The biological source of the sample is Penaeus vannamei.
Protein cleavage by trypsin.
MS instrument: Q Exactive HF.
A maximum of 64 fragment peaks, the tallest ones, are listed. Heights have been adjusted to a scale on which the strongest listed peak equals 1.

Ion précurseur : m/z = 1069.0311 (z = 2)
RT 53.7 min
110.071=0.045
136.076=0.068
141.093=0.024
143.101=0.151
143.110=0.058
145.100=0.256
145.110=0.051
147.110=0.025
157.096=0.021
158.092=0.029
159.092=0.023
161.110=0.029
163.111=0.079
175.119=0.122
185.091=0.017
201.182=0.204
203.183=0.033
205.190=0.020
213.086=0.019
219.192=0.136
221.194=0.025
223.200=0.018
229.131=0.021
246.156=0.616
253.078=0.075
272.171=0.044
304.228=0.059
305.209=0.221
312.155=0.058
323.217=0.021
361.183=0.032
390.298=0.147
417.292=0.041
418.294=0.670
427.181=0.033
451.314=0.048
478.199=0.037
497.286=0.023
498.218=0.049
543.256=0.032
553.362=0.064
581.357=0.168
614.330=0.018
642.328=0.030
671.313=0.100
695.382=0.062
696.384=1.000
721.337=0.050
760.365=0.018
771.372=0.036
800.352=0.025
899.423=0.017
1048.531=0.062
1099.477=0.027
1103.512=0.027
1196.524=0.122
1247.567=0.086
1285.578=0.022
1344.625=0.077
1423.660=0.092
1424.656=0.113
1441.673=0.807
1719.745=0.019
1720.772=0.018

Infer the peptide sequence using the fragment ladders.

The precursor at m/z 1069.0311 with charge 2+ has a neutral mass of 2136.048 Da.

The y series goes from the C-terminus, and its starting value is water plus a proton (19.018):
y1 175.119: +156.101 = R
y2 246.156: +71.037 = A
y3 361.183: +115.027 = D
y5 671.313: +310.130 = a gap that may be F + Y (this step gives no order)
y6 800.352: +129.039 = E
y7 899.423: +99.071 = V
y9 1103.512: +204.089 = a gap that may be F + G (this step gives no order)
y11 1247.567: +144.055 = a gap that may be G + S (this step gives no order)
y12 1344.625: +97.058 = P
y13 1441.673: +97.048 = P
y15 1719.745: +278.072 = a gap that may be D + Y, or M + M(+15.99) (this step gives no order)
From the last y ion to the intact peptide (MH+): 417.31 = L/I with the terminal +304.21

b series, reading in from the N-terminus, initial value a proton (1.007):
b1 418.294: +417.287 = L/I with the terminal +304.21
b2 581.357: +163.063 = Y
b3 696.384: +115.027 = D

These steps get as far as (+304.21)-LYDPP(144.055 Da)(204.089 Da)VE(310.130 Da)DAR, leaving the gaps open. Mass does not tell L from I, so L stands for either.

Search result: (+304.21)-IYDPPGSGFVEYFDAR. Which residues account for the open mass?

Gap 144.055 -> GS (144.053)
Gap 204.089 -> GF (204.090)
Gap 310.130 -> YF (310.132)
Calculated mass 2136.047 Da; observed 2136.048 Da.

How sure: almost certain, 99%
Interpreted peaks: 696.384 b3 | 1441.673 y13 | 418.294 b1 | 246.156 y2 | 305.209 cleaved tag | 581.357 b2 | 390.298 a1 | 175.119 y1 | 1424.656 y13-NH3 | 671.313 y5 | 1423.660 y13-H2O | 1247.567 y11 | 1344.625 y12 | 136.076 imm Y | 553.362 a2 | 721.337 y13^2 | 543.256 y9-H2O^2 | 361.183 y3 | 158.092 y1-NH3 | 1103.512 y9 | 800.352 y6 | 229.131 y2-NH3 | 213.086 internal-DP | 1719.745 y15 | 899.423 y7 | 185.091 internal-DP-CO